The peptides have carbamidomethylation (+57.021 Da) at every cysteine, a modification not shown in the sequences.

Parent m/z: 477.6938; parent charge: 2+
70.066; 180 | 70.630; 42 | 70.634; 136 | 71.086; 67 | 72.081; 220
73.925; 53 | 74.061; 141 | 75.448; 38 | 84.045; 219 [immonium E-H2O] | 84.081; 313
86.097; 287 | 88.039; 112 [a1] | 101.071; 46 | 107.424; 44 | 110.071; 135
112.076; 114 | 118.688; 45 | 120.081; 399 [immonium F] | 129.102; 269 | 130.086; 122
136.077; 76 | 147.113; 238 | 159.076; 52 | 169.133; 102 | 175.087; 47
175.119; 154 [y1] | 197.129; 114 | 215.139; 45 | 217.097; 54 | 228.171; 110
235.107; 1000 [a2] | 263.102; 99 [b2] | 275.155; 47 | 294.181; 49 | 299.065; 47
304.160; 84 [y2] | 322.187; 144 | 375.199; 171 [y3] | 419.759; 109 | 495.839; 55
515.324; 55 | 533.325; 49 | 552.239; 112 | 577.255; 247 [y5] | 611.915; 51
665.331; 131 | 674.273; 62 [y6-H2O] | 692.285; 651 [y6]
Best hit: DFDSDAER
Estimated probability: 0.99
Molecular formula: C38H55N11O18 | Calculated monoisotopic mass: 953.3727 Da | Mass error: +0.4 ppm | Matched intensity: 45% | Bonds covered: 5 of 7 | Species: Flavobacterium johnsoniae | Neutral mass: 953.373 Da | Residues whose order the peaks leave open: D1-F2, S4-D5

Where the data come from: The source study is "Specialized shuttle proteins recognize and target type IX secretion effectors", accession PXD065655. The biological material was derived from Flavobacterium johnsoniae. The sample: strain: CJ1827 (streptomycin-resistant derivative of ATCC 17061); material: cell lysate; medium: Casitone Yeast Extract (CYE); extract: anti-GFP co-immunoprecipitation after DSSO cross-linking. The protein sample was treated with trypsin for digestion. Recorded on Q Exactive Plus. The software merged each recognised isotope cluster into one peak at charge 1.